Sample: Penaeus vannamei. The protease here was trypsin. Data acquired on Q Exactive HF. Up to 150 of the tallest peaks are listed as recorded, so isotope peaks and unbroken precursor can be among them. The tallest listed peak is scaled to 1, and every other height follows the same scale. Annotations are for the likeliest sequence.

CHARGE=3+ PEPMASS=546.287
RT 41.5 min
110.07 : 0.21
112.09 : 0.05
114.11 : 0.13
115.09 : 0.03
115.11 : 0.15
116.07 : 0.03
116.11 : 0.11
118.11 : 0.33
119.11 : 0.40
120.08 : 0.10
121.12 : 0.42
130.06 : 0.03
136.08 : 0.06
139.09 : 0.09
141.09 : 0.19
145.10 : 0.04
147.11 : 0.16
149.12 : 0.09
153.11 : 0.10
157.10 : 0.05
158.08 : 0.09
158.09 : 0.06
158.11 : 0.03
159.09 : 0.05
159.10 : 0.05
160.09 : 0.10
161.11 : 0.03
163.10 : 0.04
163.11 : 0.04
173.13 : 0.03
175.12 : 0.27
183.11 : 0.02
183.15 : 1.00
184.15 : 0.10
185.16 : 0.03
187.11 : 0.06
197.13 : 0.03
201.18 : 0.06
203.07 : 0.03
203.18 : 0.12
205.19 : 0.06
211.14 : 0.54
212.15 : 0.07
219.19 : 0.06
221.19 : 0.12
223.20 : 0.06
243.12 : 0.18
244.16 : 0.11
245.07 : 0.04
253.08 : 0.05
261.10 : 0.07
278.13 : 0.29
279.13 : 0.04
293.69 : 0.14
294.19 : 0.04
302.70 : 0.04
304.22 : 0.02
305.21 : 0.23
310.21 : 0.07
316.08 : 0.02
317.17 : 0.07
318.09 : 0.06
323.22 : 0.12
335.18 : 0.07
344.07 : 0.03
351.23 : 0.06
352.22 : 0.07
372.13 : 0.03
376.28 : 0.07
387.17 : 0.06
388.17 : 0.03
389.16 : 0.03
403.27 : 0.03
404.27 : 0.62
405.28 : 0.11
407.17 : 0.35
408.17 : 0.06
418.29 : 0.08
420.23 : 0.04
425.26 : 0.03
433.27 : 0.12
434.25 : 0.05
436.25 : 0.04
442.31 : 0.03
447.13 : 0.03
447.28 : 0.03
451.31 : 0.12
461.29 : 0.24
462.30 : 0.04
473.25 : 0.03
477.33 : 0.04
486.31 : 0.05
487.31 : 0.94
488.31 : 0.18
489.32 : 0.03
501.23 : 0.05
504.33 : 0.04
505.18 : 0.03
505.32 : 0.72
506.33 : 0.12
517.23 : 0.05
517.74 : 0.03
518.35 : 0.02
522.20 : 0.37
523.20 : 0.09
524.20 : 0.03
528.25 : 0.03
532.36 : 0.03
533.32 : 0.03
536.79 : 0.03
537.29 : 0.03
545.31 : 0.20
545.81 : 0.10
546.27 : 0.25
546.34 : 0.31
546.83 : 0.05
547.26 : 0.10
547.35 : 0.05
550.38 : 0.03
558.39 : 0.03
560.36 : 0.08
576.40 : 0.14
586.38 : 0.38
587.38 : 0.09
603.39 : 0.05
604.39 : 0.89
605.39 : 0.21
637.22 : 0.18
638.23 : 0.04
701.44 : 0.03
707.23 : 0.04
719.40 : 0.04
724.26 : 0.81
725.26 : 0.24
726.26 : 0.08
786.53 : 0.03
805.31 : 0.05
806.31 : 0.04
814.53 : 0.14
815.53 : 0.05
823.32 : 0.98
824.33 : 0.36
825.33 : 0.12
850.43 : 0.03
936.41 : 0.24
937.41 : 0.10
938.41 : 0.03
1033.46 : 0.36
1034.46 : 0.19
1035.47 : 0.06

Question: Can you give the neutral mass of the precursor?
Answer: 1635.839 Da. Working: subtract the proton mass 1.00728 from the m/z, then multiply by 3.

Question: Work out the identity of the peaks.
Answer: 175.12 y1 +R | 278.13 y2 +C | 407.17 y3 +E | 522.20 y4 +D | 637.22 y5 +D | 724.26 y6 +S | 823.32 y7 +V | 936.41 y8 +I | 1033.46 y9 +P | 517.23 y9++ | 505.32 b2 +[+304.2054]-VT | 604.39 b3 +V | 814.53 b5 +PI | 158.09 y1-NH3 | 261.10 y2-NH3 | 389.16 y3-H2O | 707.23 y6-NH3 | 805.31 y7-H2O | 586.38 b3-H2O | 376.28 a1 | 477.33 a2 | 576.40 a3 | 183.15 PI-CO internal | 187.11 VS internal | 197.13 VP internal | 203.07 SD internal | 211.14 PI internal | 245.07 DE internal | 310.21 VPI internal | 318.09 SDD internal | 447.13 SDDE internal | 112.09 imm. R-NH3 | 114.11 tag reporter | 115.11 tag reporter | 116.11 tag reporter | 118.11 tag reporter | 119.11 tag reporter | 121.12 tag reporter | 184.15 PI-CO internal isotope | 212.15 PI internal isotope | 279.13 y2 isotope | 408.17 y3 isotope | 506.33 b2 isotope | 517.74 y9++ isotope | 523.20 y4 isotope | 587.38 b3-H2O isotope | 605.39 b3 isotope | 638.23 y5 isotope | 725.26 y6 isotope | 726.26 y6 2nd isotope | 806.31 y7-H2O isotope | 815.53 b5 isotope | 824.33 y7 isotope | 825.33 y7 2nd isotope | 937.41 y8 isotope | 938.41 y8 2nd isotope | 1034.46 y9 isotope | 1035.47 y9 2nd isotope

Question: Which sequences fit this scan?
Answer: [+304.2054]-VTVPIVSDDECR
Reliability: 99%

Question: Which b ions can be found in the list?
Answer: b2, b3 and b5.

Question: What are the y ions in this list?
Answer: y1, y2, y3, y4, y5, y6, y7, y8 and y9.

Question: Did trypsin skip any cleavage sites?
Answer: The peptide contains none.

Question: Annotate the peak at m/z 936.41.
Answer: m/z: 936.41 | Ion: y8 | Description: the last 8 residues (IVSDDECR), charge 1+